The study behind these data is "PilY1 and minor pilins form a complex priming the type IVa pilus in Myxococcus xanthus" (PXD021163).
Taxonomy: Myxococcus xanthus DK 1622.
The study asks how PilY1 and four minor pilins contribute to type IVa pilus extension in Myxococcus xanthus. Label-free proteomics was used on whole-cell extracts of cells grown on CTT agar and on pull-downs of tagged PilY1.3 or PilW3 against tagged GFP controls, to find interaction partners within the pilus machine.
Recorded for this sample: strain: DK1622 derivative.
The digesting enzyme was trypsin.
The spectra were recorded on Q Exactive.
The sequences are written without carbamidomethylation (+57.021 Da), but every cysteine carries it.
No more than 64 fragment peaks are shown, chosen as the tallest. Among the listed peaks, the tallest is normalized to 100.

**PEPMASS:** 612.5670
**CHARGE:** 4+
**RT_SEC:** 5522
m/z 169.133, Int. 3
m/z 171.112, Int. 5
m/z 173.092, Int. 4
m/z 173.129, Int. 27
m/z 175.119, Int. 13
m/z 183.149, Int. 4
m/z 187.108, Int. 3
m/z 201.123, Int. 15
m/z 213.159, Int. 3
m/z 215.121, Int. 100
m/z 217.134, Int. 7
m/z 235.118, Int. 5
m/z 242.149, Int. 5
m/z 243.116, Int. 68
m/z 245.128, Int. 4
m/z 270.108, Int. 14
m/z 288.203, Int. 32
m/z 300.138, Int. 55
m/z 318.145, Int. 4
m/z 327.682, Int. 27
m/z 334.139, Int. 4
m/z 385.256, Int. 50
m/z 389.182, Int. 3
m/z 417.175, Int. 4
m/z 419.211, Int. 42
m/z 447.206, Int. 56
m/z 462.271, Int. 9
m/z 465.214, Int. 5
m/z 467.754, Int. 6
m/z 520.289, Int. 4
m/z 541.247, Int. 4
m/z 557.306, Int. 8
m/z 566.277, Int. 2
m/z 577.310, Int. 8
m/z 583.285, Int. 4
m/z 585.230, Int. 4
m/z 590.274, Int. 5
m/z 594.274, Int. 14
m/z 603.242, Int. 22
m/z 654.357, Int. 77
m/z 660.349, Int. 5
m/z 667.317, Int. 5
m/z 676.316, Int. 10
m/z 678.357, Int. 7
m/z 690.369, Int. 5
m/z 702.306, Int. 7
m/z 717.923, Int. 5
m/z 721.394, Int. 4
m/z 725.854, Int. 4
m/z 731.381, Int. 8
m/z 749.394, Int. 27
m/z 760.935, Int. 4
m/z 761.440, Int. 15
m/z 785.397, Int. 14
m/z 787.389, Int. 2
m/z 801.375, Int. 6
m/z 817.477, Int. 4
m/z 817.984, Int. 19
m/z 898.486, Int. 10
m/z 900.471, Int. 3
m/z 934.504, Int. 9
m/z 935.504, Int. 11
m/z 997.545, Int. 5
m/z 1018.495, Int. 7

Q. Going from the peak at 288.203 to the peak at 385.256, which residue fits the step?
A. The separation is 97.053, consistent with proline (P) at residue mass 97.053.

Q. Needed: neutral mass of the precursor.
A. Computed: 2446.239 Da. Method: (m/z − 1.00728) × 4.

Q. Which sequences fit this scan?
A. ATPHISAAPGDFADVVLMPGDPLR
Assignment confidence: 99%
Other possibilities: -

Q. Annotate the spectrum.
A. 173.09 -> b2, 175.12 -> y1, 242.15 -> a3, 270.11 -> internal-PGD, 288.20 -> y2, 327.68 -> y6²⁺, 334.14 -> internal-DFA, 385.26 -> y3, 417.18 -> internal-PGDF, 520.29 -> b5, 557.31 -> y5, 577.31 -> internal-PHISAA, 583.29 -> b12²⁺, 603.24 -> internal-PGDFAD, 654.36 -> y6, 660.35 -> b7-H2O, 667.32 -> b14-H2O²⁺, 676.32 -> b14²⁺, 678.36 -> b7, 725.85 -> b15²⁺, 731.38 -> b8-H2O, 749.39 -> b8, 785.40 -> y7, 898.49 -> y8, 997.55 -> y9, 1018.50 -> b11